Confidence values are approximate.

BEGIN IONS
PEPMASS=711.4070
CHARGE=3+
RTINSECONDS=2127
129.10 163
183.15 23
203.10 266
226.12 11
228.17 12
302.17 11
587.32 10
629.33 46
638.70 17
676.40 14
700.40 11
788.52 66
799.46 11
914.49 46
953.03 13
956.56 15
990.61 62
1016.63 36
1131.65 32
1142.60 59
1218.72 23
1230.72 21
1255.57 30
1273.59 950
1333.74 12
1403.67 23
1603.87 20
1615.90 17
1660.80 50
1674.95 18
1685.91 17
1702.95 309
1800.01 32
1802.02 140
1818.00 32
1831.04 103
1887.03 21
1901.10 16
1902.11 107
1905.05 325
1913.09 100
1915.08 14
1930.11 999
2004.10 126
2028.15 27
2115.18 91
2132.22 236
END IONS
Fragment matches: 203.10 [y2+], 302.17 [y3+], 990.61 [y8+], 1218.72 [y10+], 1333.74 [y11+], 1818.00 [y16+], 1905.05 [y17+], 953.03 [y17++], 2004.10 [y18+], 228.17 [b2+], 587.32 [b6+], 700.40 [b7+], 799.46 [b8+], 914.49 [b9+], 1142.60 [b11+], 1831.04 [b16+], 1930.11 [b17+], 1800.01 [y16-H2O+], 1887.03 [y17-H2O+], 1913.09 [b17-NH3+], 956.56 [b17-H2O++], 1902.11 [a17+], 2132.22 [prec+]
Putative IDs: {"KVSGSQIVDIDKRKYLVPS": "firm"}
Modifications: none | Molecular formula: C95H162N26O29 | Intensity explained: 55% | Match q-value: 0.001 | Observed mass: 2131.199 Da | Residues whose order the peaks leave open: G4-Q6, I10-D11, K12-L16, P18-S19

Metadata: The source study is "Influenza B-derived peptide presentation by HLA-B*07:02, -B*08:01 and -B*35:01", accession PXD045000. Source species: Homo sapiens. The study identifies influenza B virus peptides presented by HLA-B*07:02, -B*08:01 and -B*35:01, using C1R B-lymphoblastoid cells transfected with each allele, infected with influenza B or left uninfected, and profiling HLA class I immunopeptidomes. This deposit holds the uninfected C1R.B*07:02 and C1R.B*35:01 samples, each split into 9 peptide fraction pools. Sample conditions: strain: C1R.B*07:02; material: B-lymphoblastoid cells; genotype: transfected with HLA-B*07:02; treatment: uninfected; extract: HLA class I peptides immunopurified with W6/32 antibody; fraction: pool 7. No protease was used to prepare these peptides. Source instrument: Q Exactive.